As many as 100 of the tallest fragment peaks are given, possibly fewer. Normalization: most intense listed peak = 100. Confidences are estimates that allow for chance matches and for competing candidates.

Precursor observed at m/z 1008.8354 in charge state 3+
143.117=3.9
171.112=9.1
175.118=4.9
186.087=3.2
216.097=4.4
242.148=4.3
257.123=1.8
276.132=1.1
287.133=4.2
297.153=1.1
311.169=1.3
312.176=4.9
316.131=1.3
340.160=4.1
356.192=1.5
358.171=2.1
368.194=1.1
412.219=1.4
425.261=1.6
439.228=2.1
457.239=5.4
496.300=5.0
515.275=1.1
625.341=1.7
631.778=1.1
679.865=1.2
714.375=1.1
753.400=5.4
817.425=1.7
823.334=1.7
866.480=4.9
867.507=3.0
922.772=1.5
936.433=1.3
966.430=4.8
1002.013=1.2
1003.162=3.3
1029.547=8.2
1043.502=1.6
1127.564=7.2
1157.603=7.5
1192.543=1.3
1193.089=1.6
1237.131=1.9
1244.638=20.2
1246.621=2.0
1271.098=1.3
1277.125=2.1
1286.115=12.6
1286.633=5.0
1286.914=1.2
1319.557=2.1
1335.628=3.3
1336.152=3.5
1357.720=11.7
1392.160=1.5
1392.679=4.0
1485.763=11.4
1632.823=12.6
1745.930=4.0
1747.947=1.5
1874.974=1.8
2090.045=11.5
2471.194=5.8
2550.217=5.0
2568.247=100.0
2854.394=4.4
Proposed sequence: VAANTPSMYSQELFQLSQYLQEALHR (confidence 99%)
PTMs: none | Formula: C134H206N36O42S | Monoisotopic mass: 3023.4811 Da | Precursor mass error: +1.1 ppm | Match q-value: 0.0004
Annotated peaks:
ion	m/z
a2	143.12
b2	171.11
y1	175.12
int AN	186.09
int NT	216.10
b3	242.15
int AAN	257.12
int FQ	276.13
int ANT	287.13
y2	312.18
int PSM	316.13
b4	356.19
int AANT	358.17
y6-H2O 2+	368.19
y3	425.26
b5-H2O	439.23
b5	457.24
y4	496.30
y8 2+	515.28
y5	625.34
y6	753.40
y7	866.48
y16 2+	1002.01
parent-NH3 3+	1003.16
y8	1029.55
y9	1157.60
y10	1244.64
y11	1357.72
y23 2+	1392.16
y12	1485.76
y13	1632.82
y14	1745.93
y15	1874.97
y17	2090.05
y20	2471.19
y21-H2O	2550.22
y21	2568.25
y24	2854.39

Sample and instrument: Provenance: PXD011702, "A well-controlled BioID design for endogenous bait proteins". Material from Homo sapiens was analysed. Sample conditions: strain: HCT116; material: cells; treatment: doxorubicin and biotin; dose: doxorubicin 1 µM; biotin 50 µM; time: 24 h; medium: McCoy's 5A with dialyzed FBS; extract: streptavidin enrichment of biotinylated proteins. Proteolytic enzyme: trypsin. MS/MS acquired on Q Exactive. Charge deconvolution was applied to those fragments whose charge was readable.